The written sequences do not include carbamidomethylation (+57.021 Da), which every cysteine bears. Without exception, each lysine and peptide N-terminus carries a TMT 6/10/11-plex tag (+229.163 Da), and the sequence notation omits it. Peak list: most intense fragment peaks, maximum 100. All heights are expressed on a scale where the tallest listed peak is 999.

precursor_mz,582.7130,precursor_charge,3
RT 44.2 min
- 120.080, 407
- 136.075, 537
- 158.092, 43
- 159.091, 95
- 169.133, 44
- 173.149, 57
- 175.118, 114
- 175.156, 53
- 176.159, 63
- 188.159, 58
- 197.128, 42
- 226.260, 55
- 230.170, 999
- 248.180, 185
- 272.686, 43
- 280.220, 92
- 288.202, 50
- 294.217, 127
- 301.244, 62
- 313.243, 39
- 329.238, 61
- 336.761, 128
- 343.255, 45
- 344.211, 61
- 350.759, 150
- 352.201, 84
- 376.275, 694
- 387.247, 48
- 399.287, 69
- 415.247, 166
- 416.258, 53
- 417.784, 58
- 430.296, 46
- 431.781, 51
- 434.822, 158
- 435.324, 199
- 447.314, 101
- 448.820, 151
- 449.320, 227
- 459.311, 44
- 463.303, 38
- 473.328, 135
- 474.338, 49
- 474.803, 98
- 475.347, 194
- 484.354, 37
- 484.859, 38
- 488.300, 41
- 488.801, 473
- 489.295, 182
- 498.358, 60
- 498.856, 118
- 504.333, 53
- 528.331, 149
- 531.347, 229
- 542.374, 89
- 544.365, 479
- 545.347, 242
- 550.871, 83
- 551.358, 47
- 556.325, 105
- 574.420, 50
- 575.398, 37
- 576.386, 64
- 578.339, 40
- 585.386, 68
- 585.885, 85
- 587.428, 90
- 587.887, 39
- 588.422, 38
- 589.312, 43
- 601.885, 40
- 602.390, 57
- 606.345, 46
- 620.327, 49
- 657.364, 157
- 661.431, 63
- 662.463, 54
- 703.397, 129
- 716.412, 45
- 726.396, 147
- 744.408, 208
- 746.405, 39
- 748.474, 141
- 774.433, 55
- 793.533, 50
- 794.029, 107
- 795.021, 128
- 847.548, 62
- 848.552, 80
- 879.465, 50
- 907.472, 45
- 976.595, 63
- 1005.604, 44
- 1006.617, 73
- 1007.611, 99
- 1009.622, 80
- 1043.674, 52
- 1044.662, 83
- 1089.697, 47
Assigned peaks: y1 +K 376.275, y2 +A 447.314, y3 +P 544.365, y3^2 272.686, b1 +K 587.428, b1^2 294.217, b3^2 +QF 431.781, b4 +N 976.595, b4^2 488.801, b5^2 +L 545.347, b6^2 +I 601.885, imm F 120.080, whole tag 230.170, b6^2 isotope 602.390
Best candidate: KQFNLIPAK
Probability: 99%
Other possibilities: -
Chemical formula: C74[13C]12H143N16[15N]3O18
Monoisotopic mass: 1745.1172 Da
Precursor mass error: -0.0 ppm
Intensity explained: 33%
Bond coverage: 7 of 8
Protein match: Calmodulin-regulated spectrin-associated protein 1 (CAMSAP1, Q5T5Y3)
Position in protein: 1563-1571
Neutral mass: 1745.117 Da

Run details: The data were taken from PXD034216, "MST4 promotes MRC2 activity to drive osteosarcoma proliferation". Sample: Homo sapiens. Sample conditions: strain: SaOS-2; material: osteosarcoma cells; tmt mix: MST4 overexpression and empty vector control, three replicates each. The peptides come from proteins digested with trypsin. Fragmentation by HCD; spectra measured on Orbitrap Fusion.